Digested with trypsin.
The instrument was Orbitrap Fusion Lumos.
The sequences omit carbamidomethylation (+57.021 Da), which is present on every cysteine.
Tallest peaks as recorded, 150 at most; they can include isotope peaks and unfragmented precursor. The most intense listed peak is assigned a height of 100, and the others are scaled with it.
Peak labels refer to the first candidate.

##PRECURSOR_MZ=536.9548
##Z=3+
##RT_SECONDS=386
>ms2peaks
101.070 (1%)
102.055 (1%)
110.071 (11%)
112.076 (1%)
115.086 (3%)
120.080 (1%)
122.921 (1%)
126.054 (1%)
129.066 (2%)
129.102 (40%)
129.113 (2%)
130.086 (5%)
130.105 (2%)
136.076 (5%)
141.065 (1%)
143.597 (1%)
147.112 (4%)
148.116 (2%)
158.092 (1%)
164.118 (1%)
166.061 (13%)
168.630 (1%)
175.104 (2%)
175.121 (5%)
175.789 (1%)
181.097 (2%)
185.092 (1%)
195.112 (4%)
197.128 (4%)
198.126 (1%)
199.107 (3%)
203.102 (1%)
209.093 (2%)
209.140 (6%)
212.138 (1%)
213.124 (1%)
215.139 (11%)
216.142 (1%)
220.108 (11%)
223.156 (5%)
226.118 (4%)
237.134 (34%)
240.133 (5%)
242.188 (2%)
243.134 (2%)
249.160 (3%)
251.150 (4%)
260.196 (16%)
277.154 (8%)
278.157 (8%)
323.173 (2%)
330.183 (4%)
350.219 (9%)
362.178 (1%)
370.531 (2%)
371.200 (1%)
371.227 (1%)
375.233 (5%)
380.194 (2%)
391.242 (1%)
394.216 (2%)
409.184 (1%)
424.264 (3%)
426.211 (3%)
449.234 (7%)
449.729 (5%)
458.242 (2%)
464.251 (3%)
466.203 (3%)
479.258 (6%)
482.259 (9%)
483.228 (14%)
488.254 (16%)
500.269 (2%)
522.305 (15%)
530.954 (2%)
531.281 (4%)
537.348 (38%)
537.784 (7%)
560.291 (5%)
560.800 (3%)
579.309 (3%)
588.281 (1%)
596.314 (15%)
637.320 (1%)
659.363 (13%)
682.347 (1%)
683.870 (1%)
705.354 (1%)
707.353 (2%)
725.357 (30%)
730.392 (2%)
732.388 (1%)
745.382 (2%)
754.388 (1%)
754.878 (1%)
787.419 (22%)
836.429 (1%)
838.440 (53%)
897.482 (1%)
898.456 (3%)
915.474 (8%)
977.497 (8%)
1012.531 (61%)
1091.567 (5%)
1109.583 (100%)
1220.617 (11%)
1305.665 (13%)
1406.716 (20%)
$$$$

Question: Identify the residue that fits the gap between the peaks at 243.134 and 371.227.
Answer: Observed difference: 128.093. Matching residue: lysine (K). Residue mass: 128.095.

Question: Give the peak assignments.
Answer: y1 +R (175.121) | y3 +LS (375.233) | y4 +F (522.305) | y5 +H (659.363) | y5^2 (330.183) | y6 +A (730.392) | y7 +G (787.419) | y7^2 (394.216) | y8 +Q (915.474) | y8^2 (458.242) | y9 +P (1012.531) | y10 +P (1109.583) | y12^2 +KE (683.870) | b2 +EL (243.134) | b3 +K (371.227) | b4 +E (500.269) | y1-NH3 (158.092) | y8-H2O (897.482) | y8-NH3 (898.456) | y8-H2O^2 (449.234) | y8-NH3^2 (449.729) | y10-H2O (1091.567) | y11-H2O (1220.617) | b4-H2O (482.259) | b5-H2O (579.309) | a1 (102.055) | a2 (215.139) | prec-H2O^3 (530.954) | prec-NH3^3 (531.281) | internal GA (129.066) | internal PP (195.112) | internal PQ (226.118) | internal LK (242.188) | internal PPQ (323.173) | internal PPQG (380.194) | Q immonium (101.070) | H immonium (110.071) | F immonium (120.080) | R immonium (129.113) | a2+i (216.142)

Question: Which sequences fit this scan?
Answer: ELKEPPQGAHFLSR
Match probability: 99%

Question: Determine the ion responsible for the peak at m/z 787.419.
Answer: That peak, m/z 787.419, is y7: the last 7 residues (GAHFLSR), charge 1+.

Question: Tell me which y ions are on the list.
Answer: y1, y3, y4, y5, y6, y7, y8, y9, y10 and y12.